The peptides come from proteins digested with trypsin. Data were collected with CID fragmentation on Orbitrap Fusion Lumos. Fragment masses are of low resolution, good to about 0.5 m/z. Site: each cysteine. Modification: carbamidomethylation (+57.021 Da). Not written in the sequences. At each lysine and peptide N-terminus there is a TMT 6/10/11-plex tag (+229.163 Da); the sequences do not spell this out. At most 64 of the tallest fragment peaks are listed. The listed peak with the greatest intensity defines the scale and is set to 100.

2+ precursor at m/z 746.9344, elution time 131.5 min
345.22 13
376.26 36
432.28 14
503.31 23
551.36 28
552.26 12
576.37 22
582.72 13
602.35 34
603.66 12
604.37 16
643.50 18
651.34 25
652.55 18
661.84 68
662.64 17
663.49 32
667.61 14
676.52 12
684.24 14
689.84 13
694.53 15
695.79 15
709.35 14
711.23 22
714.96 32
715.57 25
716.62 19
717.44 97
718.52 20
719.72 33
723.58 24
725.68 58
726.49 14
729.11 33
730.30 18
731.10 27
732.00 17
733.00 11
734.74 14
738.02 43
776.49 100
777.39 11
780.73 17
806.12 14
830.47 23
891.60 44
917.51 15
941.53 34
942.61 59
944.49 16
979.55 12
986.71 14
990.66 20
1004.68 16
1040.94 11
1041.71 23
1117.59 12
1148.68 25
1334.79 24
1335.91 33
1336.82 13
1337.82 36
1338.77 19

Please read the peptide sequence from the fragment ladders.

A neutral mass of 1491.854 Da follows from the precursor at m/z 746.9344 with charge 2+.

y ladder as read from the C-terminus, with water plus a proton (19.018) as the base:
y1 376.26: +357.24 = K(+229.16)
y3 576.37: +200.11 = possibly A + E, or L/I + S, or T + V (order not shown)
y4 663.49: +87.12 = S
y5 776.49: +113.00 = L/I
y6 891.60: +115.11 = D
y7 990.66: +99.06 = V
y9 1148.68: +158.02 = possibly A + S, or G + T (order not shown)
Subtracting the last y ion from MH+: 344.18 = D with the terminal +229.16

Stepping through the b ions from the N-terminus, beginning from a proton (1.007):
b1 345.22: +344.21 = D with the terminal +229.16
b2 432.28: +87.06 = S
b3 503.31: +71.03 = A
b4 602.35: +99.04 = V
b5 717.44: +115.09 = D
b6 830.47: +113.03 = L/I
b7 917.51: +87.04 = S
b8 1004.68: +87.17 = S
b9 1117.59: +112.91 = L/I
The last b ion falls 357.26 short of MH+ minus water, which corresponds to K(+229.16)

The match is DSAVDLSSLK (calculated mass 1491.855 Da). The mass differences alone cannot distinguish L from I.

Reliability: high, 99%
Annotation: 776.49 y5; 717.44 b5; 891.60 y6; 738.02 parent-H2O++; 376.26 y1; 602.35 b4; 663.49 y4; 1148.68 y9; 503.31 b3; 830.47 b6; 576.37 y3; 718.52 b5 13C; 990.66 y7; 1004.68 b8; 917.51 b7; 432.28 b2; 345.22 b1; 1117.59 b9; 777.39 y5 13C